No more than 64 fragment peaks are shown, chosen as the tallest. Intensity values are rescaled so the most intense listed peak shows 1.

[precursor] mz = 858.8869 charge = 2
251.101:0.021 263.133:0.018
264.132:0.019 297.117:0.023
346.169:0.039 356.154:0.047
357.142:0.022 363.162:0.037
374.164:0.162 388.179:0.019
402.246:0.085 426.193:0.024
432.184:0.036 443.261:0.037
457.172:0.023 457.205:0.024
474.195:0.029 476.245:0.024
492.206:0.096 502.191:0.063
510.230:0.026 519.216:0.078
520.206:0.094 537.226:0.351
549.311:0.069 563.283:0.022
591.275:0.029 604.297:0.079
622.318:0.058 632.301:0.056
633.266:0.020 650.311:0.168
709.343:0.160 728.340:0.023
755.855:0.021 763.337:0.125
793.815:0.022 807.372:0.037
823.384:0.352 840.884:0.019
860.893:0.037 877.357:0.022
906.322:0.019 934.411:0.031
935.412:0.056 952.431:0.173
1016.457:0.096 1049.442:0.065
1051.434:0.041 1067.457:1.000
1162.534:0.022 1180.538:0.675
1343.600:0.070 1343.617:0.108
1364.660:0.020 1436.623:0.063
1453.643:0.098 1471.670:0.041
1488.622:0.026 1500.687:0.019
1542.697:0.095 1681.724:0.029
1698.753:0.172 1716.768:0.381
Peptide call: SSAQYIDENC(+57.02)FNLR - 0.99
Formula: C72H109N21O26S | Calculated monoisotopic mass: 1715.7573 Da | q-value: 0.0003 | Organism: Mus musculus | Order taken from the database: N12-R14
Assigned peaks: 402.25 y3, 549.31 y4, 709.34 y5, 823.38 y6, 952.43 y7, 1067.46 y8, 1180.54 y9, 1343.60 y10, 1471.67 y11, 1542.70 y12, 374.16 b4, 537.23 b5, 650.31 b6, 934.41 y7-18, 935.41 y7-17, 1049.44 y8-18, 1162.53 y9-18, 1453.64 y11-18, 763.34 y12-17^2, 356.15 b4-18, 357.14 b4-17, 519.22 b5-18, 520.21 b5-17, 632.30 b6-18, 877.36 b8-17, 346.17 a4, 622.32 a6, 1716.77 precursor

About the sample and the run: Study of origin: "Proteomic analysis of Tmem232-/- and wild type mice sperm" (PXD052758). Sample origin: Mus musculus. Experimental condition: material: sperm from caudal epididymis; time: 8 weeks old; multiplexed genotypes: Tmem232 knockout and wild type. Enzyme: trypsin. Measured on timsTOF Pro. Where isotope peaks gave a fragment's charge, it was converted to its singly charged m/z.